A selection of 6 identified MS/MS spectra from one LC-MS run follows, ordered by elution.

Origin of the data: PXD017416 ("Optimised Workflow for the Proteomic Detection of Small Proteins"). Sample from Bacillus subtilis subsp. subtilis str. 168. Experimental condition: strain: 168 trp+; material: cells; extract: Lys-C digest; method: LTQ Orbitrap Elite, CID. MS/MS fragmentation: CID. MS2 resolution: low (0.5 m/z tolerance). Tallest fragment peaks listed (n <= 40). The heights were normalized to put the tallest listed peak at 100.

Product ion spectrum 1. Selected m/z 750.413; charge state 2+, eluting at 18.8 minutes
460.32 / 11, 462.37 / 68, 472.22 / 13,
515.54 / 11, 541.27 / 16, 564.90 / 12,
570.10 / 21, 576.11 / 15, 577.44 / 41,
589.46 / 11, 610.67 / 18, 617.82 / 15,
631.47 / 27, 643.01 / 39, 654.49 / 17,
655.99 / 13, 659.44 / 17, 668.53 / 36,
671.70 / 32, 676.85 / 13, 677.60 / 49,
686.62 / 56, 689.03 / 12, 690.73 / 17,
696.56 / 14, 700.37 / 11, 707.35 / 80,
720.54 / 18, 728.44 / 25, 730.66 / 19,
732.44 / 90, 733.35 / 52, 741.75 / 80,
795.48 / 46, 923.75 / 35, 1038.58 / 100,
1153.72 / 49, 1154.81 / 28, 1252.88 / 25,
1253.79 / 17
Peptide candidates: {"GTGPGGRIVKDDVTK": "very high, 99%"}
Chemical formula: C63H110N20O22 | Neutral mass: 1498.811 Da
Identified fragments: 462.37 [y_4] | 577.44 [y_5] | 643.01 [y_12++] | 671.70 [y_13++] | 677.60 [b_14++] | 696.56 [b_8] | 741.75 [parent-H2O++] | 795.48 [b_9] | 923.75 [b_10] | 1038.58 [b_11] | 1153.72 [b_12] | 1154.81 [b_12 isotope] | 1252.88 [b_13] | 1253.79 [b_13 isotope]

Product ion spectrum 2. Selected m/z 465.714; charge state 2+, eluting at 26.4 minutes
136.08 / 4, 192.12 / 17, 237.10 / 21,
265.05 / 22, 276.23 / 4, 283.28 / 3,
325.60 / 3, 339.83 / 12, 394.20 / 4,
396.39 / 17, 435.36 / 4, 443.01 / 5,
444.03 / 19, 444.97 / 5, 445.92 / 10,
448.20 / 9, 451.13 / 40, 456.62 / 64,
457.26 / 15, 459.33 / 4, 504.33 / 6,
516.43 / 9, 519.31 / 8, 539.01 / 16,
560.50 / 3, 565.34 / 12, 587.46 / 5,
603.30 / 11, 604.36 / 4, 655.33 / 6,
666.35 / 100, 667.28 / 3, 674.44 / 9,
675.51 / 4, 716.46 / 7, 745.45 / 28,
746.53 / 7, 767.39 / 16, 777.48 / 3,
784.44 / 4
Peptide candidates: {"YTFNEEK": "very high, 98%"}
Chemical formula: C42H59N9O15 | Neutral mass: 929.413 Da
Identified fragments: 237.10 [a_2] | 265.05 [b_2] | 276.23 [y_2] | 394.20 [b_3-H2O] | 456.62 [parent-H2O++] | 519.31 [y_4] | 655.33 [b_5] | 666.35 [y_5] | 667.28 [y_5 isotope] | 767.39 [y_6] | 784.44 [b_6]

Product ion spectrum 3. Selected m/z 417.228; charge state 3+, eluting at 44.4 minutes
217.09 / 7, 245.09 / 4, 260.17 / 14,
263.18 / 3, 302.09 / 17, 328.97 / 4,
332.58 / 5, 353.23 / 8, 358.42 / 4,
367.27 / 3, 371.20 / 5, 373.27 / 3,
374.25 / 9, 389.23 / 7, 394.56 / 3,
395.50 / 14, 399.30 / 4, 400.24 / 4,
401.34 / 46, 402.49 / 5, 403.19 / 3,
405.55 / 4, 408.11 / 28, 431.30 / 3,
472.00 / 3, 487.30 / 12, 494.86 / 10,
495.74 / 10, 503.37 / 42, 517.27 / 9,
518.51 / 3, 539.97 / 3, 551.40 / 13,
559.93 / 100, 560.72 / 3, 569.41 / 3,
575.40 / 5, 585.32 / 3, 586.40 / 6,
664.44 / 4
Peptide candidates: {"MLRANFQEIK": "very high, 99%"}
Chemical formula: C55H92N16O15S | Neutral mass: 1248.662 Da
Identified fragments: 217.09 [a_2] | 245.09 [b_2] | 260.17 [y_2] | 367.27 [b_6++] | 371.20 [y_3-H2O] | 373.27 [a_3] | 389.23 [y_3] | 401.34 [b_3] | 402.49 [b_3 isotope] | 431.30 [b_7++] | 495.74 [b_8++] | 503.37 [y_8++] | 517.27 [y_4] | 559.93 [y_9++] | 586.40 [b_5] | 664.44 [y_5]

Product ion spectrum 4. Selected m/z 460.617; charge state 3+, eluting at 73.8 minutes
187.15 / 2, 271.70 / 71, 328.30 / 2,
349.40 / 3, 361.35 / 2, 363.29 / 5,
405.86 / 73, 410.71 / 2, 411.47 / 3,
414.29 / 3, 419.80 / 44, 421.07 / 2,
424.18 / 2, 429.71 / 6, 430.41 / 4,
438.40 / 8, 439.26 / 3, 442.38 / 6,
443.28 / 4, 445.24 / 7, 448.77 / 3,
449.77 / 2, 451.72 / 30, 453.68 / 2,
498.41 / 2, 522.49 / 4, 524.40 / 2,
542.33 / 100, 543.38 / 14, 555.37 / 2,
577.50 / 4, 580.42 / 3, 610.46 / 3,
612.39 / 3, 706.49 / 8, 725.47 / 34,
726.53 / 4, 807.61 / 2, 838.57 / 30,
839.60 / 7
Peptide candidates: {"IIRDIGGIPGIAGK": "high, 90%"}
Chemical formula: C62H110N18O17 | Neutral mass: 1378.829 Da
Identified fragments: 187.15 [y_2-NH3] | 271.70 [y_6++] | 328.30 [y_7++] | 363.29 [b_7++] | 419.80 [b_8++] | 445.24 [y_5] | 498.41 [b_4] | 524.40 [y_6-H2O] | 542.33 [y_6] | 543.38 [y_6 isotope] | 577.50 [y_12++] | 725.47 [b_7] | 726.53 [b_7 isotope] | 838.57 [b_8] | 839.60 [b_8 isotope]

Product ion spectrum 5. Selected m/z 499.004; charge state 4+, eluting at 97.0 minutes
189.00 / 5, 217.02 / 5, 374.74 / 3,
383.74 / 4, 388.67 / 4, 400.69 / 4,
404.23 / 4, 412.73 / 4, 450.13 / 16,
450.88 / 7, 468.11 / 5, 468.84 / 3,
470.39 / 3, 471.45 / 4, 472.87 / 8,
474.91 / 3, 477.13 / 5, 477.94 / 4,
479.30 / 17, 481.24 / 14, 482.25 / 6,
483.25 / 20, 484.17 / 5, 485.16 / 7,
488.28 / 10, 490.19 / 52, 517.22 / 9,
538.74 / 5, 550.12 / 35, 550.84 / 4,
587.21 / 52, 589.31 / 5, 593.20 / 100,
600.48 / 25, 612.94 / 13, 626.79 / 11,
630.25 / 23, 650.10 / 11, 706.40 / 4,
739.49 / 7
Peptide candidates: {"DTEVHIVWNPPWTRDK": "high, 95%"}
Chemical formula: C91H133N25O26 | Neutral mass: 1991.987 Da
Identified fragments: 189.00 [a_2] | 217.02 [b_2] | 450.13 [y_7++] | 517.22 [y_12+++] | 550.12 [y_13+++] | 587.21 [b_10-H2O++ or y_14-H2O+++] | 593.20 [y_14+++] | 600.48 [y_9++] | 626.79 [y_15+++] | 650.10 [y_10++] | 706.40 [y_11++]

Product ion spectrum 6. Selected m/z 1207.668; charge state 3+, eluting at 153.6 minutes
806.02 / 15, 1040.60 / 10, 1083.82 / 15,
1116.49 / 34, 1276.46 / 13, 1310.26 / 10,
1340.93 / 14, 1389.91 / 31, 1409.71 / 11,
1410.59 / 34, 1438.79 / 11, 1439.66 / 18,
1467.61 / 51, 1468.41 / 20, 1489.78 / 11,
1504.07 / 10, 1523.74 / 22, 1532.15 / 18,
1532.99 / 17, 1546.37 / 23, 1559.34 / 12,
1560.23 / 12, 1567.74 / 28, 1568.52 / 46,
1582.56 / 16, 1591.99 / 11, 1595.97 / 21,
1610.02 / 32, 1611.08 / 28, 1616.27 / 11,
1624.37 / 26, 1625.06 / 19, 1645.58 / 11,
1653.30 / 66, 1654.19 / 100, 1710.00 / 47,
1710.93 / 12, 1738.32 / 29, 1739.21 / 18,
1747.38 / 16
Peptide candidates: {"C(cam)DVIAEGVVEATRQVGLTLPLVVRLEGTNVDLGK": "high, 90%"}
Chemical formula: C157H270N44O51S | Neutral mass: 3619.982 Da
Identified fragments: 1409.71 [b_26++] | 1467.61 [y_28++] | 1532.15 [y_29++] | 1567.74 [y_30++] | 1591.99 [y_15-H2O] | 1610.02 [y_15] | 1611.08 [y_15 isotope] | 1624.37 [y_31++] | 1653.30 [b_31++] | 1738.32 [b_33++]